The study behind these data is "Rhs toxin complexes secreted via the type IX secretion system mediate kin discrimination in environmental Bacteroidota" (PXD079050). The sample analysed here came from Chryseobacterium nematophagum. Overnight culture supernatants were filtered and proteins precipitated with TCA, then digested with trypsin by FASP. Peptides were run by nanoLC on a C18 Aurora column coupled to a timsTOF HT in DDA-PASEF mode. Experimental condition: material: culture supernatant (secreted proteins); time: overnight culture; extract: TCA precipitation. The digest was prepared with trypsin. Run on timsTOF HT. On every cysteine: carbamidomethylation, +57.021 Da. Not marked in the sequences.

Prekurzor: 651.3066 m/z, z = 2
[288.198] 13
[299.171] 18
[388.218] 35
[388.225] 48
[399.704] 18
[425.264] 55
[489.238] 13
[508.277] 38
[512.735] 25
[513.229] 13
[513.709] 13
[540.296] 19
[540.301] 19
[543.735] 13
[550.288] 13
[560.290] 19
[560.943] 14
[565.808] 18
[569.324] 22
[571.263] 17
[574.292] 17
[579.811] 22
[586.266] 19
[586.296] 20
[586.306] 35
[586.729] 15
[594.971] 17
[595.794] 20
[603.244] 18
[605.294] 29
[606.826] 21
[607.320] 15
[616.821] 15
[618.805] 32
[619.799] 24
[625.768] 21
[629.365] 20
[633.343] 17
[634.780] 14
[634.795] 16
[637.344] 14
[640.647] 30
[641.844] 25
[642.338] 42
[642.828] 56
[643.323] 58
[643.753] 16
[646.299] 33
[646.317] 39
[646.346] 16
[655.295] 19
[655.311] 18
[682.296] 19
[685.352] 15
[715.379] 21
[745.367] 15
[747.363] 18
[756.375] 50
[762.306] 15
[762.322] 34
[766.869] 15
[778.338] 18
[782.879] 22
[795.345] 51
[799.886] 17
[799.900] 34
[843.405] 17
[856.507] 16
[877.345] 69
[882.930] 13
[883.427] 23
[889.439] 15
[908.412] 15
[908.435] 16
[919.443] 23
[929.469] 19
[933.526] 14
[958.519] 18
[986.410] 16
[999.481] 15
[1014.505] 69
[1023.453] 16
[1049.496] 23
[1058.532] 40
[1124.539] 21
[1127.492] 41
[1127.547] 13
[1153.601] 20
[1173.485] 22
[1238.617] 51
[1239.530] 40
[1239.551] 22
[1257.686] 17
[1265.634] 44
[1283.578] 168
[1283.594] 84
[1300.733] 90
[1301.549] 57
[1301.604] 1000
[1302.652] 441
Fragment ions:
y2	288.198
y3	425.264
y4	540.296
y5	655.311
b7	762.322
b8	877.345
b10	1127.492
y7-H2O	908.435
y9-NH3	1023.453
parent	1301.604
Suggested sequence: NFGGRDDDHLR - probable
Formula: C53H80N20O19
Precursor mass error: +6.0 ppm
Explained intensity: 31%
Backbone bonds with an ion: 5 of 10
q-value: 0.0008
Measured neutral mass: 1300.599 Da
Residues the ladder does not order: N1-D6